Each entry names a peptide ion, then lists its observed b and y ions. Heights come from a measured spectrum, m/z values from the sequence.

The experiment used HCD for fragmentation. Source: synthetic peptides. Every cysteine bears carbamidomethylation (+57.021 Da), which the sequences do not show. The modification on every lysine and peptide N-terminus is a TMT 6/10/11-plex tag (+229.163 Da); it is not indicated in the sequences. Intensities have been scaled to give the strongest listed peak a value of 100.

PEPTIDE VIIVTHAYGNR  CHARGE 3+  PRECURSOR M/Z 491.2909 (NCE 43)
175.119 20% y_1;
289.162 2% y_2;
329.239 58% b_1;
346.183 10% y_3;
359.175 7% y_6²⁺;
409.699 1% y_7²⁺;
442.323 100% b_2;
446.795 2% b_6²⁺;
509.247 31% y_4;
555.407 72% b_3;
580.284 50% y_5;
654.475 24% b_4;
717.343 12% y_6;
755.523 10% b_5;
818.390 6% y_7;
917.459 3% y_8;
1030.543 1% y_9

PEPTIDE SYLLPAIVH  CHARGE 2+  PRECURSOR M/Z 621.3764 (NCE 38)
156.077 100% y_1;
255.145 24% y_2;
317.202 5% b_1;
368.229 1% y_3;
480.266 14% b_2;
536.319 2% y_5;
593.350 35% b_3;
706.434 45% b_4;
803.486 2% b_5;
874.524 16% b_6;
987.608 3% b_7

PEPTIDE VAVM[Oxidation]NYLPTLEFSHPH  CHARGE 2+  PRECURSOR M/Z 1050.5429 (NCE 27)
156.077 41% y_1;
253.130 100% y_2;
329.239 24% b_1;
390.188 11% y_3;
400.276 18% b_2;
477.220 11% y_4;
499.344 18% b_3;
624.289 17% y_5;
753.331 8% y_6;
760.422 11% b_5;
923.486 20% b_6;
924.482 56% b_14²⁺;
973.008 6% b_15²⁺;
1036.570 79% b_7;
1064.516 39% y_9;
1177.600 11% y_10;
1476.797 11% b_11;
1847.956 12% b_14

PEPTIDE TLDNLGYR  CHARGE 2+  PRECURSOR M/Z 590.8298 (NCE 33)
175.119 56% y_1;
331.218 22% b_1;
338.182 3% y_2;
395.204 6% y_3;
444.302 10% b_2;
508.288 8% y_4;
559.329 96% b_3;
622.331 100% y_5;
673.372 44% b_4;
737.358 10% y_6;
786.456 20% b_5;
843.477 44% b_6;
850.442 15% y_7;
1006.541 14% b_7

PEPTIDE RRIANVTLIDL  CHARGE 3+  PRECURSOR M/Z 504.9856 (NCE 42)
132.102 59% y_1;
247.129 37% y_2;
271.690 6% b_2²⁺;
386.271 4% b_1;
420.772 43% b_5²⁺;
470.306 23% b_6²⁺;
473.297 4% y_4;
520.830 100% b_7²⁺;
577.372 53% b_8²⁺;
633.914 5% b_9²⁺;
691.427 17% b_10²⁺

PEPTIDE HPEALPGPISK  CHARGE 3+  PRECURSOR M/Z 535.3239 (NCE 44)
184.118 1% b_1²⁺;
232.645 1% b_2²⁺;
297.166 38% b_3²⁺;
332.684 24% b_4²⁺;
337.226 18% y_4²⁺;
365.737 1% y_5²⁺;
367.229 100% b_1;
376.276 22% y_1;
389.226 2% b_5²⁺;
414.263 3% y_6²⁺;
463.308 95% y_2;
576.392 24% y_3;
593.324 23% b_3;
664.362 30% b_4;
673.445 13% y_4;
730.466 20% y_5;
777.446 8% b_5;
827.519 9% y_6;
931.520 1% b_7

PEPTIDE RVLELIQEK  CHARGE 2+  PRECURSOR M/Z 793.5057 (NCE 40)
364.237 5% b_4²⁺;
376.276 100% y_1;
386.271 74% b_1;
420.779 4% b_5²⁺;
485.340 12% b_2;
505.318 57% y_2;
541.350 10% b_7²⁺;
598.424 15% b_3;
633.377 56% y_3;
727.466 73% b_4;
746.461 34% y_4;
840.550 35% b_5;
859.545 41% y_5;
953.635 21% b_6;
988.588 22% y_6;
1081.693 21% b_7;
1101.672 23% y_7;
1200.740 29% y_8;
1210.736 41% b_8

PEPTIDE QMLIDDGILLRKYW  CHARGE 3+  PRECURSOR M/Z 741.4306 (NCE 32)
205.097 2% y_1;
358.229 13% b_1;
368.160 2% y_2;
489.269 6% b_2;
497.805 1% y_5²⁺;
554.347 2% y_6²⁺;
602.353 8% b_3;
639.400 100% y_8²⁺;
696.914 55% y_9²⁺;
715.437 6% b_4;
725.418 7% y_3;
749.437 1% b_11²⁺;
754.427 4% y_10²⁺;
810.969 4% y_11²⁺;
830.464 23% b_5;
867.511 4% y_12²⁺;
933.031 11% y_13²⁺;
945.491 31% b_6;
1002.513 7% b_7;
1115.597 3% b_8

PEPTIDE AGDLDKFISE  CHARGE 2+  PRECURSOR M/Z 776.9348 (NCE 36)
148.060 2% y_1;
235.092 5% y_2;
301.207 31% b_1;
358.229 11% b_2;
473.256 100% b_3;
529.816 37% b_6²⁺;
586.340 11% b_4;
603.350 91% b_7²⁺;
659.892 62% b_8²⁺;
701.367 84% b_5;
703.408 26% b_9²⁺;
852.503 45% y_5;
967.530 6% y_6;
1080.614 17% y_7;
1195.641 2% y_8;
1205.693 2% b_7;
1252.662 7% y_9

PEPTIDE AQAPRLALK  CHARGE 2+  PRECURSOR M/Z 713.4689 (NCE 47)
301.207 57% b_1;
376.276 35% y_1;
377.232 3% b_5²⁺;
429.266 100% b_2;
463.821 4% y_6²⁺;
469.293 1% b_7²⁺;
489.360 15% y_2;
500.303 59% b_3;
525.835 1% b_8²⁺;
560.397 14% y_3;
597.356 3% b_4;
673.481 12% y_4;
753.457 10% b_5;
866.541 2% b_6;
926.635 5% y_6;
937.578 3% b_7;
997.672 2% y_7;
1050.662 4% b_8;
1125.731 1% y_8

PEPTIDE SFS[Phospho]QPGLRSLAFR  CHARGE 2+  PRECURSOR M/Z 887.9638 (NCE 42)
175.119 100% y_1;
317.202 95% b_1;
322.187 16% y_2;
393.224 15% y_3;
464.271 34% b_2;
506.309 17% y_4;
508.804 14% y_9²⁺;
572.833 12% y_10²⁺;
593.341 30% y_5;
1016.600 11% y_9

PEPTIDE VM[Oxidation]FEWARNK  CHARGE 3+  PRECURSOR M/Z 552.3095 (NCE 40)
323.714 8% y_3²⁺;
329.239 73% b_1;
359.232 12% y_4²⁺;
376.276 58% y_1;
452.272 100% y_5²⁺;
476.274 23% b_2;
490.319 100% y_2;
516.793 12% y_6²⁺;
590.327 31% y_7²⁺;
623.342 19% b_3;
752.385 27% b_4;
903.536 12% y_5;
938.464 4% b_5;
1032.579 8% y_6;
1179.647 4% y_7